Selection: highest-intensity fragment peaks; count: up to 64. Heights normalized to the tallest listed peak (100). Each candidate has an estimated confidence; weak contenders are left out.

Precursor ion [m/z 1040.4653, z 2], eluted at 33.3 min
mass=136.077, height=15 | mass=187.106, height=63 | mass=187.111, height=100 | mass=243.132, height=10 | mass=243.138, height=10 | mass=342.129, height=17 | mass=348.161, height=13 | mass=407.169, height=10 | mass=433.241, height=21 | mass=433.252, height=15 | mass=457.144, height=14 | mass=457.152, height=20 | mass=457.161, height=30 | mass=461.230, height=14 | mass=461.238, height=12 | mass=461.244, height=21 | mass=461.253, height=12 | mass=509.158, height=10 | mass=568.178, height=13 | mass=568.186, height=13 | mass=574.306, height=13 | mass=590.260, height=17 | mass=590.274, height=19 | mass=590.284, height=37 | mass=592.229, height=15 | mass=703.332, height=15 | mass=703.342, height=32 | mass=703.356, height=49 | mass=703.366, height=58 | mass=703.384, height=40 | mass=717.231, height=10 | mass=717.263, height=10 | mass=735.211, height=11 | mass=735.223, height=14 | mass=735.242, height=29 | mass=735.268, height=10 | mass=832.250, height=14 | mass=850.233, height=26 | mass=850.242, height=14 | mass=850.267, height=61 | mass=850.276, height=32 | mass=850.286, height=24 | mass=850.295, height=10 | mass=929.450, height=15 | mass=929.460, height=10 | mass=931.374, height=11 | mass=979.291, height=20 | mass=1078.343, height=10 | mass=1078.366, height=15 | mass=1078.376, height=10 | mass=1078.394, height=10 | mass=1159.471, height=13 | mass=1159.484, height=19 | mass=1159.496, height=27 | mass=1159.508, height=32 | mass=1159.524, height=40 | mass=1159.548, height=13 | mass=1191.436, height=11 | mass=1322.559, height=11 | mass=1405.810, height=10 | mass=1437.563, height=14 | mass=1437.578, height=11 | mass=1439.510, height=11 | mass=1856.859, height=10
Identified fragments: y2 +PA 187.11 | b4 461.24 | b6 +IE 703.37 | b8 +PE 929.46 | b10 +DD 1159.51 | b11 +Y 1322.56 | b12 +D 1437.58 | a4 433.24 | imm Y 136.08
Interpretation: IPSYIEPEDDYDDVEIPA (0.90)
Elemental formula: C93H134N18O36; Calculated monoisotopic mass: 2078.9208 Da; Precursor error: -2.3 ppm; Intensity explained: 18%; Bond coverage: 7 of 17; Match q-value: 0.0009; From protein: SLP adapter and CSK-interacting membrane protein (SCIMP, Q6UWF3); Taxon: Homo sapiens; Observed mass: 2078.916 Da

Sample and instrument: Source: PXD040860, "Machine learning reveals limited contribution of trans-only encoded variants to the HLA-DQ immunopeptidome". Taxon: Homo sapiens. Sample details: run type: fraction series; strain: IHW09084; material: HLA-homozygous B lymphoblastoid cells; medium: RPMI with 15% fetal bovine serum and sodium pyruvate; extract: HLA-DQ-bound peptides (SPVL3 antibody affinity eluate); fraction: RP-HPLC fraction 23. Was there a digestion step? No, the peptides were measured without protease treatment. Note that the instrument was TripleTOF 5600.